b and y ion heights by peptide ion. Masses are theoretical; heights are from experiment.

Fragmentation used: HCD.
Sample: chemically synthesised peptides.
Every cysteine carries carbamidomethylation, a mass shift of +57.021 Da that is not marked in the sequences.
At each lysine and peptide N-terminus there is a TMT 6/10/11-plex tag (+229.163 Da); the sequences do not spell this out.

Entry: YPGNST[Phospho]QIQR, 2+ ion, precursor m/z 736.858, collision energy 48
<pre>
	175.119(84) y1
	303.178(19) y2
	393.234(100) b1
	416.262(11) y3
	490.286(4) b2
	544.320(16) y4
	547.308(23) b3
	661.351(26) b4
	748.383(5) b5
</pre>

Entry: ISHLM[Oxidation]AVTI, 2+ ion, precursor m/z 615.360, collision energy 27
<pre>
	233.150(9) y2
	332.218(1) y3
	340.718(5) b4^2+
	414.236(38) b5^2+
	449.755(100) b6^2+
	499.289(92) b7^2+
	549.813(29) b8^2+
	567.345(8) b3
	680.429(7) b4
	827.465(2) b5
	898.502(2) b6
	997.570(3) b7
</pre>

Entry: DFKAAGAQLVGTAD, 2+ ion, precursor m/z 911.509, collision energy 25
<pre>
	205.082(3) y2
	306.130(2) y3
	345.197(11) b1
	363.151(3) y4
	462.219(8) y5
	560.332(4) b7^2+
	575.304(3) y6
	624.361(28) b8^2+
	680.903(55) b9^2+
	703.362(2) y7
	730.437(100) b10^2+
	758.948(29) b11^2+
	809.472(43) b12^2+
	844.990(30) b13^2+
	849.523(2) b3
	920.561(4) b4
	991.598(4) b5
	1048.619(1) b6
	1119.656(4) b7
	1247.715(5) b8
	1360.799(6) b9
	1459.867(2) b10
	1477.821(2) y13
</pre>

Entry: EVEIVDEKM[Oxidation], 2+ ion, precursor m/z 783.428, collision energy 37
<pre>
	359.213(63) b1
	458.281(34) b2
	523.311(4) y2
	587.324(100) b3
	652.354(8) y3
	700.408(64) b4
	700.906(24) b8^2+
	767.381(4) y4
	799.476(39) b5
	866.449(4) y5
	914.503(87) b6
	979.533(4) y6
	1043.546(32) b7
	1108.576(2) y7
</pre>

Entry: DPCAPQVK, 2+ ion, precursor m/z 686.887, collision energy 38
<pre>
	345.197(100) b1
	350.731(3) y4^2+
	376.276(35) y1
	442.250(3) b2
	475.344(14) y2
	514.792(6) y7^2+
	602.281(15) b3
	603.403(3) y3
	673.318(26) b4
	700.456(63) y4
	770.370(1) b5
	771.493(13) y5
	898.429(9) b6
	931.523(3) y6
	997.497(6) b7
	1028.576(45) y7
</pre>

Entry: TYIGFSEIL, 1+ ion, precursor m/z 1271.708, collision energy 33
<pre>
	245.186(1) y2
	331.218(44) b1
	494.281(100) b2
	607.365(77) b3
	664.387(63) b4
	811.455(48) b5
	898.487(34) b6
	1027.530(79) b7
	1140.614(33) b8
</pre>

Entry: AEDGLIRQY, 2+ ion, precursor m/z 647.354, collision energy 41
<pre>
	182.081(8) y1
	301.207(22) b1
	310.140(7) y2
	430.250(22) b2
	466.241(11) y3
	492.787(27) b7^2+
	545.277(84) b3
	556.817(3) b8^2+
	579.325(6) y4
	602.298(93) b4
	692.409(3) y5
	715.382(100) b5
	749.430(95) y6
	828.466(20) b6
	864.457(12) y7
	993.500(7) y8
</pre>

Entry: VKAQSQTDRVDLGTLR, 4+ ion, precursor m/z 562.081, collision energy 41
<pre>
	175.119(100) y1
	288.203(6) y2
	329.239(15) b1
	343.752(14) b2^2+
	379.270(15) b3^2+
	389.251(4) y3
	443.300(27) b4^2+
	446.272(23) y4
	465.280(24) y8^2+
	486.816(18) b5^2+
	491.624(14) b9^3+
	524.647(4) b10^3+
	550.845(22) b6^2+
	559.356(92) y5
	562.990(65) b11^3+
	600.684(4) b12^3+
	601.369(6) b7^2+
	619.691(8) b13^3+
	639.695(8) y15^3+
	653.374(4) b14^3+
	658.882(32) b8^2+
	674.383(25) y6
	680.863(6) y12^2+
	691.069(9) b15^3+
	773.452(14) y7
	780.410(5) y14^2+
	786.467(4) b10^2+
	929.553(4) y8
	959.039(4) y15^2+
</pre>

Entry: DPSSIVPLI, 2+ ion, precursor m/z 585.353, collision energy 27
<pre>
	245.186(4) y2
	342.239(71) y3
	345.197(2) b1
	441.307(2) y4
	616.314(4) b4
	729.398(21) b5
	828.466(100) b6
	1038.603(2) b8
</pre>

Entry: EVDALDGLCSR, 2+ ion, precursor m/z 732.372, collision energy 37
<pre>
	175.119(15) y1
	262.151(6) y2
	359.213(32) b1
	422.182(3) y3
	458.281(10) b2
	535.266(2) y4
	573.308(46) b3
	592.287(100) y5
	644.345(25) b4
	707.314(7) y6
	757.429(11) b5
	820.398(4) y7
	872.456(34) b6
	891.435(38) y8
	929.478(25) b7
	1006.462(10) y9
	1042.562(8) b8
	1105.531(13) y10
	1202.592(2) b9
</pre>

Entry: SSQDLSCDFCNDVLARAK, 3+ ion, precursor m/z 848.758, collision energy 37
<pre>
	317.202(22) b1
	337.729(5) y4^2+
	376.276(66) y1
	394.271(7) y5^2+
	404.234(11) b2
	443.805(94) y6^2+
	447.313(32) y2
	501.319(4) y7^2+
	532.293(15) b3
	558.340(4) y8^2+
	603.414(5) y3
	638.356(6) y9^2+
	647.320(100) b4
	674.451(9) y4
	711.890(54) y10^2+
	760.404(32) b5
	769.403(5) y11^2+
	787.535(11) y5
	847.436(27) b6
	886.604(19) y6
	892.935(18) y13^2+
	949.477(30) y14^2+
	1001.630(6) y7
	1006.990(10) y15^2+
	1007.467(16) b7
	1071.020(8) y16^2+
	1114.536(8) y17^2+
	1115.673(5) y8
	1122.494(55) b8
	1269.562(18) b9
	1275.704(14) y9
	1422.772(13) y10
	1537.799(8) y11
	1658.662(10) b12
	1784.862(5) y13
</pre>

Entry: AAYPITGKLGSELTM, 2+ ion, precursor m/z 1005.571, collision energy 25
<pre>
	251.106(1) y2
	301.207(18) b1
	372.244(31) b2
	535.308(100) b3
	630.889(12) b8^2+
	632.361(2) b4
	687.431(26) b9^2+
	715.942(8) b10^2+
	738.421(10) y12^2+
	745.445(12) b5
	750.370(2) y7
	759.458(10) b11^2+
	819.952(8) y13^2+
	823.980(44) b12^2+
	846.492(9) b6
	880.522(65) b13^2+
	903.514(2) b7
	931.045(66) b14^2+
	1164.650(7) y9
	1260.772(3) b8
	1265.697(8) y10
	1475.834(22) y12
	1638.897(1) y13
</pre>

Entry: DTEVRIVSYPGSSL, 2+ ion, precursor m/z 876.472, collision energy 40
<pre>
	132.102(19) y1
	219.134(37) y2
	306.166(7) y3
	345.197(59) b1
	363.187(3) y4
	446.245(23) b2
	460.240(87) y5
	521.808(12) b7^2+
	565.324(33) b8^2+
	575.287(100) b3
	623.304(8) y6
	646.856(20) b9^2+
	674.356(38) b4
	695.382(12) b10^2+
	723.893(20) b11^2+
	767.409(11) b12^2+
	810.925(7) b13^2+
	830.457(12) b5
	943.541(5) b6
	1042.609(4) b7
	1078.589(5) y10
	1129.641(11) b8
	1177.658(24) y11
	1292.705(10) b9
	1306.700(5) y12
	1389.758(3) b10
	1407.748(24) y13
</pre>

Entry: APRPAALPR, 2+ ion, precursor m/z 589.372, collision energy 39
<pre>
	175.119(100) y1
	272.172(29) y2
	301.207(63) b1
	361.729(3) b5^2+
	385.256(5) y3
	397.248(15) b6^2+
	439.272(31) y8^2+
	453.790(29) b7^2+
	456.293(4) y4
	502.316(27) b8^2+
	554.361(19) b3
	624.383(50) y6
	722.451(4) b5
	793.488(11) b6
	877.537(11) y8
	906.572(28) b7
</pre>